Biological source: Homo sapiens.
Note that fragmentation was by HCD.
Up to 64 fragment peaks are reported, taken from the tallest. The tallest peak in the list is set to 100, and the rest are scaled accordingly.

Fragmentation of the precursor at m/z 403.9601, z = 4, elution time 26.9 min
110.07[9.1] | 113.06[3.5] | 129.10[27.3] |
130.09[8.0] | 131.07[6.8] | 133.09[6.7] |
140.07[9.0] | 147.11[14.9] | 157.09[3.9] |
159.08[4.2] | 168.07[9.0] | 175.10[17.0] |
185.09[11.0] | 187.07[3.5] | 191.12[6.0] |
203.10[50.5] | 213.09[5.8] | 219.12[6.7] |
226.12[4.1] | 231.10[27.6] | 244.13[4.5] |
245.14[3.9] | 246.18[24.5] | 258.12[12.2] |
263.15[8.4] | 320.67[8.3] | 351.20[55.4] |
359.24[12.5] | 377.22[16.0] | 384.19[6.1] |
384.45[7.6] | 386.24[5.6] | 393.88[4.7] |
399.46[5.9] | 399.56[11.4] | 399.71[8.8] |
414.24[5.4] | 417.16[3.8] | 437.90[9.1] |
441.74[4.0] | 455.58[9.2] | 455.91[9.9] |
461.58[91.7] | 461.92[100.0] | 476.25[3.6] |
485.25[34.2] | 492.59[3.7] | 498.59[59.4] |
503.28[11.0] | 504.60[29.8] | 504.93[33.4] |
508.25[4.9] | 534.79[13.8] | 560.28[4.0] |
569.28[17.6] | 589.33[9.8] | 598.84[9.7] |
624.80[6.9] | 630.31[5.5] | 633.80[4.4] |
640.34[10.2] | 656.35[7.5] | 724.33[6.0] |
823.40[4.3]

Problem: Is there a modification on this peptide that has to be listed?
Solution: No, none to report.

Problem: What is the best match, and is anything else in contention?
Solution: TEADKVSELHQEVK
ID confidence: very high
Lower-ranked matches: nothing close

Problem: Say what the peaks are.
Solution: y_1 +K = 147.11; y_2 +V = 246.18; y_4 +QE = 503.28; y_5 +H = 640.34; y_5++ = 320.67; y_6++ +L = 377.22; y_7++ +E = 441.74; y_8++ +S = 485.25; y_9++ +V = 534.79; y_10++ +K = 598.84; y_10+++ = 399.56; y_11++ +D = 656.35; y_11+++ = 437.90; y_12+++ +A = 461.58; y_13+++ +E = 504.60; b_2 +TE = 231.10; b_4 +AD = 417.16; y_1-H2O = 129.10; y_1-NH3 = 130.09; y_8-H2O++ = 476.25; b_2-H2O = 213.09; a_2 = 203.10; prec-H2O++++ = 399.46; prec-NH3++++ = 399.71; internal-AD-CO = 159.08; internal-AD = 187.07; internal-DK = 244.13; internal-ADKV = 414.24; internal-ELHQ = 508.25; H immonium = 110.07; y_12+++ isotope = 461.92; y_13+++ isotope = 504.93

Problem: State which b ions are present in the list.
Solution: b2 and b4.

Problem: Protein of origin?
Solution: Protein kinase C and casein kinase substrate in neurons protein 1 (PACSIN1, Q9BY11), residues 89 to 102.

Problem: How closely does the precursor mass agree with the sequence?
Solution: The error is +0.5 ppm, given a calculated m/z of 403.9599.